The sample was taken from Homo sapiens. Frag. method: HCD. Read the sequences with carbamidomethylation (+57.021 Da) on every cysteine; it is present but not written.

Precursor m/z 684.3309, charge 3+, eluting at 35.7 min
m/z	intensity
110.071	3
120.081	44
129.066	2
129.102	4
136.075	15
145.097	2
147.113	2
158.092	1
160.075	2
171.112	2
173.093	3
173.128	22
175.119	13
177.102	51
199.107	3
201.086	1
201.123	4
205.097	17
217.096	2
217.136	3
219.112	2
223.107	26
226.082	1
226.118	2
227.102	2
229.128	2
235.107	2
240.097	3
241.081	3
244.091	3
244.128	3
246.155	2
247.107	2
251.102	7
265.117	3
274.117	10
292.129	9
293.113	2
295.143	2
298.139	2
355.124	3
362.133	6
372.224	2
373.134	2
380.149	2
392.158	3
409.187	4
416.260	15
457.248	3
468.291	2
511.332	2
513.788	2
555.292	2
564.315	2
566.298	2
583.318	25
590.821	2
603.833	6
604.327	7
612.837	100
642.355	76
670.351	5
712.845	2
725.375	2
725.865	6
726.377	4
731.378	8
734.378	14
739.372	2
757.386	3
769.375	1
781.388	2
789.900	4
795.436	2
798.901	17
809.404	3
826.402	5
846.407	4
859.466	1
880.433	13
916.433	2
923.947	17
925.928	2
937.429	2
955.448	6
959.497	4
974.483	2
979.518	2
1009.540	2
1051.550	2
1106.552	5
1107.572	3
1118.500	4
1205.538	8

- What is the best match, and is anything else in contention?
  {"GFSYEQDPTLRDPEAVAR": 0.99}

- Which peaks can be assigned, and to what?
  120.081: imm F
136.075: imm Y
158.092: y1-NH3
171.112: int(AV)
173.093: int(EA-CO)
175.119: y1
177.102: a2
199.107: int(PT)
201.086: int(EA)
205.097: b2
217.096: int(FS-H2O)
223.107: int(SY-CO)
227.102: int(PE)
229.128: y2-NH3
235.107: int(FS)
244.091: int(QD)
246.155: y2
251.102: int(SY)
265.117: int(YE-CO)
274.117: b3-H2O
292.129: b3
293.113: int(YE)
298.139: int(PEA)
355.124: int(EQD-H2O)
373.134: int(EQD)
416.260: y4
457.248: y8^2
468.291: int(PTLR)
513.788: y9^2
564.315: y10^2
583.318: int(PTLRD)
603.833: y11-H2O^2
604.327: y11-NH3^2
612.837: y11^2
642.355: y6
670.351: y12^2
725.375: y13-H2O^2
725.865: y13-NH3^2
734.378: y13^2
739.372: y7-H2O
757.386: y7
789.900: y14-H2O^2
798.901: y14^2
880.433: y15^2
923.947: y16^2
1009.540: y9-NH3

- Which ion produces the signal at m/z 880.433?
  Ion: y15^2. m/z: 880.433. Corresponds to the last 15 residues (YEQDPTLRDPEAVAR), charge 2+.

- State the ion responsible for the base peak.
  It is y11^2 at m/z 612.837: the last 11 residues (PTLRDPEAVAR), charge 2+.